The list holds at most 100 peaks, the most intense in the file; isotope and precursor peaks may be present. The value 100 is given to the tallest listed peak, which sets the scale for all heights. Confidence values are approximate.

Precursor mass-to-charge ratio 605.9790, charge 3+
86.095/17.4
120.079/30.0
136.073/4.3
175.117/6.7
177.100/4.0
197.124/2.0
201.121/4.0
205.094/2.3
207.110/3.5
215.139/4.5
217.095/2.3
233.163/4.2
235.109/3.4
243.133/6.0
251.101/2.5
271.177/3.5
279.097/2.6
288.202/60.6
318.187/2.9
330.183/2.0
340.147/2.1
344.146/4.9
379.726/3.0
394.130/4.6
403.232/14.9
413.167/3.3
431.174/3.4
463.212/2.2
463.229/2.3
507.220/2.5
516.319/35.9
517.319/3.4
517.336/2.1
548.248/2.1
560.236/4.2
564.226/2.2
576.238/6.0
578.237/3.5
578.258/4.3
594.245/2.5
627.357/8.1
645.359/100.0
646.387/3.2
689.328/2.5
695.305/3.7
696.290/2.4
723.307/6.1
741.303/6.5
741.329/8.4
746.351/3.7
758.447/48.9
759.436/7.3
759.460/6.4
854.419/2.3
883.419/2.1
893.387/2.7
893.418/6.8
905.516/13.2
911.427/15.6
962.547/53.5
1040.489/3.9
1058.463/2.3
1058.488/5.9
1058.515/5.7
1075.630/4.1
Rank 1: FSLDDYLGFLELDLR
Match probability: 0.99
Monoisotopic mass: 1814.9091 Da
Cleavages seen: 12 of 14
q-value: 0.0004
Protein: Myoferlin (MYOF, Q9NZM1)
Protein positions: 1893-1907
Protein's organism: Homo sapiens
Precursor neutral mass: 1814.915 Da
Order not shown by the fragments: F1-S2, L3-D4
Interpreted peaks: y_1 at 175.117; y_2 at 288.202; y_3 at 403.232; y_4 at 516.319; y_5 at 645.359; y_6 at 758.447; y_6²⁺ at 379.726; y_7 at 905.516; y_8 at 962.547; y_9 at 1075.630; b_2 at 235.109; b_4 at 463.212; b_5 at 578.237; b_6 at 741.303; b_8 at 911.427; b_9 at 1058.488; y_2-NH3 at 271.177; y_5-H2O at 627.357; b_2-H2O at 217.095; b_3-H2O at 330.183; b_5-H2O at 560.236; b_6-H2O at 723.307; b_8-H2O at 893.418; b_9-H2O at 1040.489; a_2 at 207.110; a_8 at 883.419; int LE-CO at 215.139; int LE at 243.133; int DY at 279.097; int LDD at 344.146; int DDY at 394.130; imm. L/I at 86.095; imm. F at 120.079; y_4 M+1 at 517.319

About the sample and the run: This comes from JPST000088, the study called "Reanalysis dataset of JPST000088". The sample comes from Homo sapiens. Cleaved with trypsin. The instrument in this experiment was TripleTOF 5600.